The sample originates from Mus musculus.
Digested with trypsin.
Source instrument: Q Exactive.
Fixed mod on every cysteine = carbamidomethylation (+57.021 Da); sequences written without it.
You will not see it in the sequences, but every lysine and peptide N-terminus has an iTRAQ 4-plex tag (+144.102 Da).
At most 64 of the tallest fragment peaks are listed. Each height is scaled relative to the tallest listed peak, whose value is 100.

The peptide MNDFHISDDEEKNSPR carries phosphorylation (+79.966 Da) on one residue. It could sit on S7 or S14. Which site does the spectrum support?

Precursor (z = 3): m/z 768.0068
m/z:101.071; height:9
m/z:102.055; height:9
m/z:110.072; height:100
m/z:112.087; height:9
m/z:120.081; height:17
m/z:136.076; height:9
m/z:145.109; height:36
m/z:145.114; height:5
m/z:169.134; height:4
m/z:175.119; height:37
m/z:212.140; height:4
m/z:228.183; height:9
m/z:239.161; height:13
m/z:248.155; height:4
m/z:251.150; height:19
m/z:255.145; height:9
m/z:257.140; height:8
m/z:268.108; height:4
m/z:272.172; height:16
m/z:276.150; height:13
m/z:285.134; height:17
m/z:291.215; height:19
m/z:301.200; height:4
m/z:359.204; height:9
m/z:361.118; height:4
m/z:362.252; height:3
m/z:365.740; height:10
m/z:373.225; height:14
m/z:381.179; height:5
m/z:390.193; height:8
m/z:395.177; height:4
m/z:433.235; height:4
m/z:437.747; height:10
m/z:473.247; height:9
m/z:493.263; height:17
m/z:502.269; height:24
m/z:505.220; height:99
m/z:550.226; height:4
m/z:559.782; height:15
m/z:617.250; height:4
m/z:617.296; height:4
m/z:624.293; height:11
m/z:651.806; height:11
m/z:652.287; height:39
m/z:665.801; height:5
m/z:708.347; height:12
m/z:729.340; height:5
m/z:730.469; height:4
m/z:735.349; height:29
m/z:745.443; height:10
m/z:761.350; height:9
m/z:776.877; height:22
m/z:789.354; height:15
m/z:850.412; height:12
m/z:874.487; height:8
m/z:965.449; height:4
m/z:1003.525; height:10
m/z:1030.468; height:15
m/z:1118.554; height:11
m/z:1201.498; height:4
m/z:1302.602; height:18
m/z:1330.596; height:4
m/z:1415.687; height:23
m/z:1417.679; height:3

The modification is located at S7, i.e. MNDFHIS(ph)DDEEKNSPR. Compatible with y5++ at 373.225, y7++ at 502.269 and y8++ at 559.782: S7. Not compatible: S14.

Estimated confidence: secure
Peak annotations:
110.072  imm(H)
505.220  b3+
652.287  b4+
175.119  y1+
145.109  intact tag
735.349  parent-H3PO4+++
502.269  y7++
1415.687  y11-H3PO4+
776.877  y12-H3PO4++
251.150  internal HI
1302.602  y10-H3PO4+
493.263  y7-H2O++
285.134  internal FH
120.081  imm(F)
272.172  y2+
559.782  y8++
789.354  b5+
373.225  y5++
276.150  b1+
850.412  y13-H3PO4++
708.347  y11-H3PO4++
624.293  a4+
651.806  y10-H3PO4++
1118.554  y8+
1003.525  y7+
745.443  y5+
437.747  y6++
359.204  y3+
102.055  imm(E)
112.087  imm(R-NH3)
473.247  y4+
761.350  a5+
255.145  y2-NH3+
874.487  y6+
257.140  internal FH-CO
390.193  b2+
617.296  y9++
395.177  b5++
1201.498  b9-H3PO4+
248.155  a1+